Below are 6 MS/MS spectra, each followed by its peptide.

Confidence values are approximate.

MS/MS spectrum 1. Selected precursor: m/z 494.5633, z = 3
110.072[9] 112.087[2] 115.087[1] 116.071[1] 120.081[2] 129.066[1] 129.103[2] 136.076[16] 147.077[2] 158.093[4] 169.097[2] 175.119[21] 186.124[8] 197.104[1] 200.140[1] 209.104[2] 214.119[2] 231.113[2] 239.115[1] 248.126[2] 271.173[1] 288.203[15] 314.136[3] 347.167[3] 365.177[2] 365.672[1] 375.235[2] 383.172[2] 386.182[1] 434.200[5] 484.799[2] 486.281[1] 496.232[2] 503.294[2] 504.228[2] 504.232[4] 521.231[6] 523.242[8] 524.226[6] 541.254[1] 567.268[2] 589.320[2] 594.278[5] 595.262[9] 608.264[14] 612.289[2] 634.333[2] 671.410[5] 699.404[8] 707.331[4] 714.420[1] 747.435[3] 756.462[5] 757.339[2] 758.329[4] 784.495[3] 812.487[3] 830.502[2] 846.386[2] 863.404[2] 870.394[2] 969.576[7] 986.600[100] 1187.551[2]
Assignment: QFQHAYVSSSGDR (firm, 99%)
Modified residues: none
Theoretical neutral mass: 1480.6695 Da
Bond coverage: 8 of 12
Order not fixed by the main ion series: Q1-H4, G11-D12
Fragment matches:
110.072[9](imm H) 112.087[2](imm R-NH3) 115.087[1](unknown) 116.071[1](unknown) 120.081[2](imm F) 129.066[1](unknown) 129.103[2](unknown) 136.076[16](imm Y) 147.077[2](unknown) 158.093[4](y1-NH3) 169.097[2](unknown) 175.119[21](y1) 186.124[8](unknown) 197.104[1](unknown) 200.140[1](unknown) 209.104[2](unknown) 214.119[2](unknown) 231.113[2](unknown) 239.115[1](unknown) 248.126[2](unknown) 271.173[1](unknown) 288.203[15](unknown) 314.136[3](unknown) 347.167[3](y3) 365.177[2](unknown) 365.672[1](unknown) 375.235[2](unknown) 383.172[2](unknown) 386.182[1](b3-H2O) 434.200[5](y4) 484.799[2](unknown) 486.281[1](unknown) 496.232[2](unknown) 503.294[2](unknown) 504.228[2](unknown) 504.232[4](unknown) 521.231[6](y5) 523.242[8](b4-H2O) 524.226[6](b4-NH3) 541.254[1](b4) 567.268[2](unknown) 589.320[2](unknown) 594.278[5](b5-H2O) 595.262[9](b5-NH3) 608.264[14](y6) 612.289[2](b5) 634.333[2](unknown) 671.410[5](unknown) 699.404[8](unknown) 707.331[4](y7) 714.420[1](unknown) 747.435[3](unknown) 756.462[5](unknown) 757.339[2](b6-H2O) 758.329[4](b6-NH3) 784.495[3](unknown) 812.487[3](unknown) 830.502[2](unknown) 846.386[2](unknown) 863.404[2](unknown) 870.394[2](y8) 969.576[7](unknown) 986.600[100](unknown) 1187.551[2](unknown)

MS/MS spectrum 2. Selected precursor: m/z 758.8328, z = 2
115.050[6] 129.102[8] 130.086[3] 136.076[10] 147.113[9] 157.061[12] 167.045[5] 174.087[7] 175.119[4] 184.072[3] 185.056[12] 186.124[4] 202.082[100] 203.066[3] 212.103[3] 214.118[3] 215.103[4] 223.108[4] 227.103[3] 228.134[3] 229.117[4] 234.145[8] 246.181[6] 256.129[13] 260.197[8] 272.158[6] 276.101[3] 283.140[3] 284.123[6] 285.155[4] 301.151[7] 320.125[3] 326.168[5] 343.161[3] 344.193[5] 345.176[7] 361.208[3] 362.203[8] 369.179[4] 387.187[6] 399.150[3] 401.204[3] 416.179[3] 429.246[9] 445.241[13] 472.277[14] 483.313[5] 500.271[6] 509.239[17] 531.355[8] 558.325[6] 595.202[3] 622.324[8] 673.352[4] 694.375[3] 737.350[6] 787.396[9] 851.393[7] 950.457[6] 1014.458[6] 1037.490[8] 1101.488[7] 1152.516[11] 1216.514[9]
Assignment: SNVDSYNDIM(+15.99)QSK (firm, 99%)
Modified residues: oxidation on M10
Theoretical neutral mass: 1515.6511 Da
Bond coverage: 11 of 12
Order not fixed by the main ion series: S1-N2
Fragment matches:
115.050[6](unknown) 129.102[8](y1-H2O) 130.086[3](y1-NH3) 136.076[10](imm Y) 147.113[9](y1) 157.061[12](unknown) 167.045[5](unknown) 174.087[7](a2) 175.119[4](unknown) 184.072[3](b2-H2O) 185.056[12](b2-NH3) 186.124[4](int(NV-CO)) 202.082[100](b2) 203.066[3](int(DS)) 212.103[3](unknown) 214.118[3](int(NV)) 215.103[4](int(VD)) 223.108[4](unknown) 227.103[3](unknown) 228.134[3](unknown) 229.117[4](int(DI)) 234.145[8](y2) 246.181[6](unknown) 256.129[13](unknown) 260.197[8](unknown) 272.158[6](unknown) 276.101[3](int(M(+15.99)Q)) 283.140[3](b3-H2O) 284.123[6](b3-NH3) 285.155[4](unknown) 301.151[7](b3) 320.125[3](unknown) 326.168[5](unknown) 343.161[3](int(NDI)) 344.193[5](y3-H2O) 345.176[7](y3-NH3) 361.208[3](unknown) 362.203[8](y3) 369.179[4](y6^2) 387.187[6](unknown) 399.150[3](b4-NH3) 401.204[3](unknown) 416.179[3](b4) 429.246[9](unknown) 445.241[13](y4-CH4SO) 472.277[14](unknown) 483.313[5](unknown) 500.271[6](unknown) 509.239[17](y4) 531.355[8](unknown) 558.325[6](y5-CH4SO) 595.202[3](unknown) 622.324[8](y5) 673.352[4](y6-CH4SO) 694.375[3](unknown) 737.350[6](y6) 787.396[9](y7-CH4SO) 851.393[7](y7) 950.457[6](y8-CH4SO) 1014.458[6](y8) 1037.490[8](y9-CH4SO) 1101.488[7](y9) 1152.516[11](y10-CH4SO) 1216.514[9](y10)

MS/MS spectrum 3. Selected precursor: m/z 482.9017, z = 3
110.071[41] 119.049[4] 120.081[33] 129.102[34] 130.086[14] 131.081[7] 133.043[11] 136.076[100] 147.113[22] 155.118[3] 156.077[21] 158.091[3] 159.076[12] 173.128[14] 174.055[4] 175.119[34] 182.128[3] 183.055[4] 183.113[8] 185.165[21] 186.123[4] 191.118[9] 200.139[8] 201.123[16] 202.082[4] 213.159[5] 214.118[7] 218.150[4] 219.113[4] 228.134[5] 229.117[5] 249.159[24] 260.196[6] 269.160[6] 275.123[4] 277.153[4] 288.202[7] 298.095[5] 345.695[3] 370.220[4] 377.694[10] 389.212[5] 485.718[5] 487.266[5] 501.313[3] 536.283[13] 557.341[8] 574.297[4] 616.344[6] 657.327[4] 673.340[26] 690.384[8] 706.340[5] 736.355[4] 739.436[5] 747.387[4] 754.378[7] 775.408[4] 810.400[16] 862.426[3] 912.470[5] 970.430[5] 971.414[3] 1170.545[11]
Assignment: YLSLC(+57.02)HHFVDR (firm, 99%)
Modified residues: carbamidomethylation on C5
Theoretical neutral mass: 1445.6874 Da
Bond coverage: 7 of 10
Order not fixed by the main ion series: Y1-L2, S3-L4, V9-D10
Fragment matches:
110.071[41](imm H) 119.049[4](unknown) 120.081[33](imm F) 129.102[34](unknown) 130.086[14](unknown) 131.081[7](unknown) 133.043[11](imm C(cam)) 136.076[100](imm Y) 147.113[22](unknown) 155.118[3](unknown) 156.077[21](unknown) 158.091[3](y1-NH3) 159.076[12](unknown) 173.128[14](int(LS-CO)) 174.055[4](unknown) 175.119[34](y1) 182.128[3](unknown) 183.055[4](unknown) 183.113[8](int(LS-H2O)) 185.165[21](unknown) 186.123[4](unknown) 191.118[9](unknown) 200.139[8](unknown) 201.123[16](int(LS)) 202.082[4](unknown) 213.159[5](unknown) 214.118[7](unknown) 218.150[4](unknown) 219.113[4](unknown) 228.134[5](unknown) 229.117[5](unknown) 249.159[24](a2) 260.196[6](unknown) 269.160[6](unknown) 275.123[4](int(HH)) 277.153[4](b2) 288.202[7](unknown) 298.095[5](int(C(+57.02)H)) 345.695[3](unknown) 370.220[4](unknown) 377.694[10](unknown) 389.212[5](y3) 485.718[5](y7^2) 487.266[5](unknown) 501.313[3](unknown) 536.283[13](y4) 557.341[8](unknown) 574.297[4](unknown) 616.344[6](unknown) 657.327[4](unknown) 673.340[26](y5) 690.384[8](unknown) 706.340[5](unknown) 736.355[4](unknown) 739.436[5](unknown) 747.387[4](unknown) 754.378[7](unknown) 775.408[4](unknown) 810.400[16](y6) 862.426[3](unknown) 912.470[5](unknown) 970.430[5](y7) 971.414[3](unknown) 1170.545[11](y9)

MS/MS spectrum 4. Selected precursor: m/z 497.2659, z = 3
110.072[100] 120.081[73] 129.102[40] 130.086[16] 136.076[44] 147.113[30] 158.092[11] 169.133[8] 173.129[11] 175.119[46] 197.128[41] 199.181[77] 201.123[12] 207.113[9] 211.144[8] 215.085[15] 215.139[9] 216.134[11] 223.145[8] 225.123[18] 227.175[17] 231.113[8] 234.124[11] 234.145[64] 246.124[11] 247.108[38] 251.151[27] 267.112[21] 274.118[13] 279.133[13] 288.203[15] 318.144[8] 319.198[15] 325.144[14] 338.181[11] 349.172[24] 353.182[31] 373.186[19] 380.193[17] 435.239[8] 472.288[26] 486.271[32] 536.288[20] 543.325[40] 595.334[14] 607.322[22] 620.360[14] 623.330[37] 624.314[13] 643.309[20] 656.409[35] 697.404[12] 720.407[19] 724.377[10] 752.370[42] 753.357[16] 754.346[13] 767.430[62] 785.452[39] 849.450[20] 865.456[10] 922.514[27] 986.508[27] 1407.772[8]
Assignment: QYVLHELATM(+15.99)LR (firm, 99%)
Modified residues: oxidation on M10
Theoretical neutral mass: 1488.7759 Da
Bond coverage: 8 of 11
Order not fixed by the main ion series: Q1-L4
Fragment matches:
110.072[100](imm H) 120.081[73](unknown) 129.102[40](unknown) 130.086[16](unknown) 136.076[44](imm Y) 147.113[30](unknown) 158.092[11](y1-NH3) 169.133[8](unknown) 173.129[11](unknown) 175.119[46](y1) 197.128[41](unknown) 199.181[77](unknown) 201.123[12](unknown) 207.113[9](unknown) 211.144[8](unknown) 215.085[15](unknown) 215.139[9](unknown) 216.134[11](unknown) 223.145[8](unknown) 225.123[18](unknown) 227.175[17](unknown) 231.113[8](unknown) 234.124[11](unknown) 234.145[64](unknown) 246.124[11](unknown) 247.108[38](unknown) 251.151[27](unknown) 267.112[21](unknown) 274.118[13](b2-H2O) 279.133[13](unknown) 288.203[15](y2) 318.144[8](unknown) 319.198[15](unknown) 325.144[14](unknown) 338.181[11](unknown) 349.172[24](unknown) 353.182[31](unknown) 373.186[19](b3-H2O) 380.193[17](int(LHE)) 435.239[8](y3) 472.288[26](y4-CH4SO) 486.271[32](b4-H2O) 536.288[20](y4) 543.325[40](y5-CH4SO) 595.334[14](unknown) 607.322[22](y5) 620.360[14](unknown) 623.330[37](b5-H2O) 624.314[13](b5-NH3) 643.309[20](unknown) 656.409[35](y6-CH4SO) 697.404[12](unknown) 720.407[19](y6) 724.377[10](unknown) 752.370[42](b6-H2O) 753.357[16](b6-NH3) 754.346[13](unknown) 767.430[62](unknown) 785.452[39](y7-CH4SO) 849.450[20](y7) 865.456[10](b7-H2O) 922.514[27](y8-CH4SO) 986.508[27](y8) 1407.772[8](unknown)

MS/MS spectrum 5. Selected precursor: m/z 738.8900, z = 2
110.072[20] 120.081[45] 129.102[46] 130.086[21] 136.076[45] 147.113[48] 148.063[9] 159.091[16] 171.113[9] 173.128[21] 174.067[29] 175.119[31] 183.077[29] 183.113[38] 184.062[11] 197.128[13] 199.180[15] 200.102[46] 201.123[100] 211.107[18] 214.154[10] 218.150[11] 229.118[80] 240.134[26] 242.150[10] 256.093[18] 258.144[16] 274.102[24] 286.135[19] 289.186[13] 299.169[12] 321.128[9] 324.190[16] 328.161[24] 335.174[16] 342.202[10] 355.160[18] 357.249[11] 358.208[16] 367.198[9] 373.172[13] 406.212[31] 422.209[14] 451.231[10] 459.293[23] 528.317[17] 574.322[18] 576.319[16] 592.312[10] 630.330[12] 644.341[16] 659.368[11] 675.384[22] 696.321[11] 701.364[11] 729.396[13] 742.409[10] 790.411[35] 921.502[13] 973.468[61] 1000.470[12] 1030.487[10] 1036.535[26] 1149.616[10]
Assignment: AQQIDSFIDGLAAK (firm, 99%)
Modified residues: none
Theoretical neutral mass: 1475.7620 Da
Bond coverage: 9 of 13
Order not fixed by the main ion series: A1-Q2, S6-I8, G10-L11
Fragment matches:
110.072[20](unknown) 120.081[45](imm F) 129.102[46](y1-H2O) 130.086[21](y1-NH3) 136.076[45](unknown) 147.113[48](y1) 148.063[9](unknown) 159.091[16](unknown) 171.113[9](unknown) 173.128[21](unknown) 174.067[29](unknown) 175.119[31](unknown) 183.077[29](b2-NH3) 183.113[38](unknown) 184.062[11](unknown) 197.128[13](unknown) 199.180[15](unknown) 200.102[46](b2) 201.123[100](y2-NH3) 211.107[18](unknown) 214.154[10](unknown) 218.150[11](y2) 229.118[80](unknown) 240.134[26](unknown) 242.150[10](int(GLA)) 256.093[18](unknown) 258.144[16](unknown) 274.102[24](unknown) 286.135[19](unknown) 289.186[13](y3) 299.169[12](unknown) 321.128[9](unknown) 324.190[16](unknown) 328.161[24](b3) 335.174[16](unknown) 342.202[10](unknown) 355.160[18](unknown) 357.249[11](unknown) 358.208[16](unknown) 367.198[9](unknown) 373.172[13](unknown) 406.212[31](unknown) 422.209[14](unknown) 451.231[10](unknown) 459.293[23](y5) 528.317[17](unknown) 574.322[18](y6) 576.319[16](unknown) 592.312[10](unknown) 630.330[12](y12-H2O^2) 644.341[16](unknown) 659.368[11](unknown) 675.384[22](unknown) 696.321[11](unknown) 701.364[11](unknown) 729.396[13](unknown) 742.409[10](unknown) 790.411[35](unknown) 921.502[13](y9) 973.468[61](unknown) 1000.470[12](b9-H2O) 1030.487[10](unknown) 1036.535[26](y10) 1149.616[10](y11)

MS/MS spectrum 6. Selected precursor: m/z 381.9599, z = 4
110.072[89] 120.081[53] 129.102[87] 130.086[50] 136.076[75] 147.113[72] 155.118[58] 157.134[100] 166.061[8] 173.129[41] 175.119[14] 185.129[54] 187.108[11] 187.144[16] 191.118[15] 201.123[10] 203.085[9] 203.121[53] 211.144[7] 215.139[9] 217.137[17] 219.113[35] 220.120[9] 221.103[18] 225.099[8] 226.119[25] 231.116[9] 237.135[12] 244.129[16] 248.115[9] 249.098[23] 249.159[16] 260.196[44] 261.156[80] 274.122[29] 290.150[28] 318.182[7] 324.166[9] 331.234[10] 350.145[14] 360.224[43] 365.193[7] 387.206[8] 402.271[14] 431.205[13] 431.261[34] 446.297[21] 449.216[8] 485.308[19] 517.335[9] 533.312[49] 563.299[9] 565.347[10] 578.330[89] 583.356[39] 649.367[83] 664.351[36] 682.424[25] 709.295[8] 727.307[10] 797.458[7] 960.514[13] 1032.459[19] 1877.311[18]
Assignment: VQHTVYDVHSVLK (firm, 99%)
Modified residues: none
Theoretical neutral mass: 1523.8096 Da
Bond coverage: 8 of 12
Order not fixed by the main ion series: V1-H3, T4-V5, S10-V11
Fragment matches:
110.072[89](imm H) 120.081[53](unknown) 129.102[87](y1-H2O) 130.086[50](y1-NH3) 136.076[75](imm Y) 147.113[72](y1) 155.118[58](unknown) 157.134[100](unknown) 166.061[8](unknown) 173.129[41](unknown) 175.119[14](unknown) 185.129[54](unknown) 187.108[11](unknown) 187.144[16](unknown) 191.118[15](unknown) 201.123[10](unknown) 203.085[9](unknown) 203.121[53](unknown) 211.144[7](unknown) 215.139[9](y4-NH3^2) 217.137[17](unknown) 219.113[35](unknown) 220.120[9](unknown) 221.103[18](unknown) 225.099[8](unknown) 226.119[25](unknown) 231.116[9](unknown) 237.135[12](unknown) 244.129[16](unknown) 248.115[9](unknown) 249.098[23](unknown) 249.159[16](unknown) 260.196[44](y2) 261.156[80](unknown) 274.122[29](unknown) 290.150[28](unknown) 318.182[7](unknown) 324.166[9](int(VHS)) 331.234[10](unknown) 350.145[14](unknown) 360.224[43](unknown) 365.193[7](b3) 387.206[8](unknown) 402.271[14](unknown) 431.205[13](unknown) 431.261[34](unknown) 446.297[21](y4) 449.216[8](b4-NH3) 485.308[19](unknown) 517.335[9](unknown) 533.312[49](unknown) 563.299[9](unknown) 565.347[10](y5-H2O) 578.330[89](unknown) 583.356[39](y5) 649.367[83](unknown) 664.351[36](unknown) 682.424[25](y6) 709.295[8](unknown) 727.307[10](unknown) 797.458[7](y7) 960.514[13](y8) 1032.459[19](unknown) 1877.311[18](unknown)

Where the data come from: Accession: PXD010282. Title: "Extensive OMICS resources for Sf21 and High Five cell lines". The study's record names Spodoptera frugiperda and Trichoplusia ni. Proteins were subjected to digestion with trypsin. Processing: isotope clusters collapsed and converted to charge 1; other peaks left as measured.